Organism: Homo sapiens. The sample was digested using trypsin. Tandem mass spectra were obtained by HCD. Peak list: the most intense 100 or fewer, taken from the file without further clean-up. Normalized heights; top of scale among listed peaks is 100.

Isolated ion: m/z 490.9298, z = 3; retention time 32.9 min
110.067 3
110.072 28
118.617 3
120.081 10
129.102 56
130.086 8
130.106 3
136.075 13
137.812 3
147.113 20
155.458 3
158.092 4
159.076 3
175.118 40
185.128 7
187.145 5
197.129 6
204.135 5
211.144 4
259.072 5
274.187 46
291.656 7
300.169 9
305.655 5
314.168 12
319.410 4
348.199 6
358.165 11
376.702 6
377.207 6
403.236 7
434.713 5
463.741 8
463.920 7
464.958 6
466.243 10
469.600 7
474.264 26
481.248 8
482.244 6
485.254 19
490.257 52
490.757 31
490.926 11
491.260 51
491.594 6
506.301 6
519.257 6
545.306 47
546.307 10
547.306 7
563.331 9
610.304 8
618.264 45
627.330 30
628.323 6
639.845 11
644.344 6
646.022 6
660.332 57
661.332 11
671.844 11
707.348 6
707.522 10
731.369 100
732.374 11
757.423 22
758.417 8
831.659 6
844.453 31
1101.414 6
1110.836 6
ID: KTLM[Oxidation]HLADAAEVR
Conf.: firm, 99%
Molecular formula: C62H107N19O20S
Theoretical neutral mass: 1469.7660 Da
Mass error: +1.0 ppm
Matched intensity: 50%
Bonds covered: 8 of 12
Protein: Protein lin-54 homolog (LIN54, Q6MZP7)
Protein positions: 639-651
Precursor neutral mass: 1469.768 Da
Peak identities: {"110.07": "imm(H)", "158.09": "y1-NH3", "175.12": "y1", "185.13": "LA internal", "274.19": "y2", "305.66": "b5-NH3(2+)", "314.17": "b5(2+)", "463.74": "b8(2+)", "469.60": "prec-CH4SO(3+)", "474.26": "y4", "485.25": "prec-NH3(3+)", "545.31": "y5", "546.31": "y5 13C", "547.31": "y5 13C2", "563.33": "b5-CH4SO", "610.30": "b5-NH3", "627.33": "b5", "639.85": "y12-CH4SO(2+)", "660.33": "y6", "661.33": "y6 13C", "671.84": "y12(2+)", "731.37": "y7", "732.37": "y7 13C", "844.45": "y8"}